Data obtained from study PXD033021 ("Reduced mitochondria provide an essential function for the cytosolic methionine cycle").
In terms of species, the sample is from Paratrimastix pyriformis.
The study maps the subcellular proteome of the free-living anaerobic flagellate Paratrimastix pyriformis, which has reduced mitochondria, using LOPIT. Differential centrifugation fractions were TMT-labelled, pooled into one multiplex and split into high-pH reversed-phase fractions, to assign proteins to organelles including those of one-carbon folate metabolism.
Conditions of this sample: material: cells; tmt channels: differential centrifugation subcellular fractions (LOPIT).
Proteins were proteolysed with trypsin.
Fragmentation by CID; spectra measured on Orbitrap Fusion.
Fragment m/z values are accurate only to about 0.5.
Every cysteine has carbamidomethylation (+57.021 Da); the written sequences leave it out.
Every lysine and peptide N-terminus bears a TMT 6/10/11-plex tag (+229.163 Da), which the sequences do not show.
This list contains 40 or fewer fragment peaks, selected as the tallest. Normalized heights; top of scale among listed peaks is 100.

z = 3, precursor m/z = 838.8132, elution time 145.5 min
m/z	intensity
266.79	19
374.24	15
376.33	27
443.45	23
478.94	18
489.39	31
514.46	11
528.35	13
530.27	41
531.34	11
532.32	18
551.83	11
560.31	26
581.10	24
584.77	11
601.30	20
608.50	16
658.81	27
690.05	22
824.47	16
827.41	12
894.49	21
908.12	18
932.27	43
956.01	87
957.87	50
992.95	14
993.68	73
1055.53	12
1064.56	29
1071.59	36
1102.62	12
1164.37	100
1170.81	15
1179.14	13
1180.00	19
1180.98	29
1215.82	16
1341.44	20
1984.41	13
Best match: GTPAEEAAVIADVLITSDKR [very likely, 85%]
Elemental formula: C104[13C]8H190N26[15N]2O36 | Error: +2.8 ppm | Bonds covered: 8 of 19 | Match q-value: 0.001 | Taxon: Paratrimastix pyriformis | Neutral mass: 2513.418 Da | Specificity: one end was not made by the enzyme
Labelled peaks:
* 266.79 = y2^2+
* 443.45 = b7^2+
* 478.94 = b8^2+
* 514.46 = y2-H2O or y12-H2O^3+
* 528.35 = a4 or b9^2+
* 532.32 = y2
* 581.10 = y8^2+
* 584.77 = b10^2+
* 1055.53 = b9
* 1064.56 = y18^2+
* 1170.81 = b19^2+